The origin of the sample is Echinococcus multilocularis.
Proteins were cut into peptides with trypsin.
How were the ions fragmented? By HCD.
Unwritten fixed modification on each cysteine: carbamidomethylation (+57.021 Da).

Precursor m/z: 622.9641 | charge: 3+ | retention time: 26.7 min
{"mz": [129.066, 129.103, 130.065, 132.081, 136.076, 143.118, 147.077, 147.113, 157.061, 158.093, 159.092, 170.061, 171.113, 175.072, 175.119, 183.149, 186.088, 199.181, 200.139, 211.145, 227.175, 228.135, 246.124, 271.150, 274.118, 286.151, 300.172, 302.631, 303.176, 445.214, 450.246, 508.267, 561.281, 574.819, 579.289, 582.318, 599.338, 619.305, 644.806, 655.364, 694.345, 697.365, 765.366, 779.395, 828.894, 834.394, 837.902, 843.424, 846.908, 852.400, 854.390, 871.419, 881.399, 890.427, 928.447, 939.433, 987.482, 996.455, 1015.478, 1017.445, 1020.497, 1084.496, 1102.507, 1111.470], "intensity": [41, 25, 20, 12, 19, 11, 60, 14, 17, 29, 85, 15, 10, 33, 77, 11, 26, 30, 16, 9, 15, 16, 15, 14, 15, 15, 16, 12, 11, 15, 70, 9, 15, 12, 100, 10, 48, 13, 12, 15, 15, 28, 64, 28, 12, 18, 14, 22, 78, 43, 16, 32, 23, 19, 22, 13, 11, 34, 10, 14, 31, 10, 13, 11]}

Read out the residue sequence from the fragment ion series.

The precursor, m/z 622.9641 with charge state 3+, has neutral mass 1865.870 Da.

y series read C-terminus first; origin at water plus a proton (19.018):
y1 175.119: +156.101 = R
y2 303.176: +128.057 = Q
y3 450.246: +147.070 = F
y4 579.289: +129.043 = E
y5 765.366: +186.077 = W
y6 852.400: +87.034 = S
y7 939.433: +87.033 = S
y8 996.455: +57.022 = G
y9 1111.470: +115.015 = D
Remainder from the last y ion to MH+: 755.41 = a gap, left open

Reading the b ions from the N-terminus, with a proton (1.007) as the start:
b2 175.072: +174.065 = perhaps S + S
b? 445.214: +270.142 = possibly N + R (order not shown)
b? 871.419: +426.205 = a gap, left open
b? 928.447: +57.028 = G
b? 1015.478: +87.031 = S
b? 1102.507: +87.029 = S

The complement of y 1111.470 lies 311.20 from b 445.214: a gap, left open

That gives {174.065}{270.142}{311.20}DGSSWEFQR; these steps do not settle the rest.

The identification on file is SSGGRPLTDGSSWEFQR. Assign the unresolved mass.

174.065: SS, 174.064 by calculation
270.142: GGR, 270.144 by calculation
311.20: PLT, 311.185 by calculation
Peptide mass: 1865.866 Da (calculated).

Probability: 0.99
Identified fragments: 147.08 a2+, 157.06 b2-H2O+, 158.09 y1-NH3+, 159.09 W immonium, 175.07 b2+, 175.12 y1+, 183.15 internal PL-CO, 211.15 internal PL, 246.12 internal SW-CO, 271.15 internal GGR, 274.12 internal SW, 286.15 y2-NH3+, 303.18 y2+, 445.21 b5+, 450.25 y3+, 561.28 y4-H2O+, 579.29 y4+, 644.81 b13++, 765.37 y5+, 834.39 y6-H2O+, 837.90 y15-H2O++, 846.91 y15++, 852.40 y6+, 854.39 b9-NH3+, 871.42 b9+, 890.43 y16++, 928.45 b10+, 939.43 y7+, 987.48 a11+, 996.46 y8+, 1015.48 b11+, 1084.50 b12-H2O+, 1102.51 b12+, 1111.47 y9+